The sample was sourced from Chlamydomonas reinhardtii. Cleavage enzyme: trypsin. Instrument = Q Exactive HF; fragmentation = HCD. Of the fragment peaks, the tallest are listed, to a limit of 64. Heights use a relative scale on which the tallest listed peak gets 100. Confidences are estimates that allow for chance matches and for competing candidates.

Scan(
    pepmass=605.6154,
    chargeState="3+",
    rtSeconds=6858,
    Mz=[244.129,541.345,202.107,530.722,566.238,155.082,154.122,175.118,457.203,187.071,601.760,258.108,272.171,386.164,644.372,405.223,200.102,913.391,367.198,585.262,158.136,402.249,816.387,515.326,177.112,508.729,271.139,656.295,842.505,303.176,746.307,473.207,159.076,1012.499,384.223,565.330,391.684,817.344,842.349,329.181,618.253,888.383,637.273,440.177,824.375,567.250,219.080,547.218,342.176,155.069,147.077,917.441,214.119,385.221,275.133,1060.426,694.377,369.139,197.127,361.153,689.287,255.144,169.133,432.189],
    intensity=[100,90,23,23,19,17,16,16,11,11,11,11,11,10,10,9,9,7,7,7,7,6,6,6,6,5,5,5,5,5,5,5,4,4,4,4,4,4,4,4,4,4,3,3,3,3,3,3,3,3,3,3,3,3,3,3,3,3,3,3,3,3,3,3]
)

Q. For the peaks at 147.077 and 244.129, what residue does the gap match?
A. Gap: 97.052 | Match: proline (P) | Residue mass: 97.053

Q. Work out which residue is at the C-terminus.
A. Alanine (A).

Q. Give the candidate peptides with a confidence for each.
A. DAAQAQADAAM(ox)AAAAAGVPGA
Confidence: almost certain, 99%

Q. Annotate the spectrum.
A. 244.129 = y(3), 457.203 = b(5), 187.071 = b(2), 258.108 = b(3), 386.164 = b(4), 200.102 = internal AAG, 913.391 = b(10), 585.262 = b(6), 271.139 = internal AAQ, 656.295 = b(7), 159.076 = a(2), 842.349 = b(9), 440.177 = b(5)-NH3, 567.250 = b(6)-H2O, 342.176 = internal AAQA, 147.077 = y(2), 214.119 = internal AAA, 1060.426 = b(11), 369.139 = b(4)-NH3, 361.153 = internal AAM(ox)A

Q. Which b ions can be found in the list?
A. b2, b3, b4, b5, b6, b7, b9, b10 and b11.